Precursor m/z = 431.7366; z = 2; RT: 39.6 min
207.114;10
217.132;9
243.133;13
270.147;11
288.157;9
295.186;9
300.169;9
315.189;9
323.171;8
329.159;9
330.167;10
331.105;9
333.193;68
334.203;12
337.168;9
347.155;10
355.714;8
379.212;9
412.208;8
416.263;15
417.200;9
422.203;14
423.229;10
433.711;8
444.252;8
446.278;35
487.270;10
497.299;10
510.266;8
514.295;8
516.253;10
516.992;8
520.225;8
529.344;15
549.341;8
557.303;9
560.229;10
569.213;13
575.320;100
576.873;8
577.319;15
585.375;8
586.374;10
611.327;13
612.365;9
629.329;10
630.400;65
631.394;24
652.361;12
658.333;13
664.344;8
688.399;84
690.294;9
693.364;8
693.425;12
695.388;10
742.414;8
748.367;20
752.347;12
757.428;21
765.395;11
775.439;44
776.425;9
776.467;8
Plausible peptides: {"SSLEIWK": "99%"}
Formula: C40H63N9O12 | Precursor mass error: -1.1 ppm | Share of listed intensity explained: 41% | Bond coverage: 5 of 6 | Species: Phocaeicola dorei | Neutral mass: 861.459 Da | Order not fixed by the main ion series: W6-K7
Assigned peaks:
575.320 → y4
688.399 → y5
333.193 → y2
775.439 → y6
446.278 → y3
757.428 → y6-18
243.133 → int(LE)
270.147 → b3-18
330.167 → int(SLE)
423.229 → parent-17^2+
288.157 → b3
417.200 → b4

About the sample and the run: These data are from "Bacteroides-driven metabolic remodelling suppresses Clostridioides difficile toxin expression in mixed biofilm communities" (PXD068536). Source organism: Phocaeicola dorei CL02T00C15. Sample details: strain: CL02T00C15; medium: SAB+ broth. Protease for the digest: trypsin. The data come from timsTOF Pro.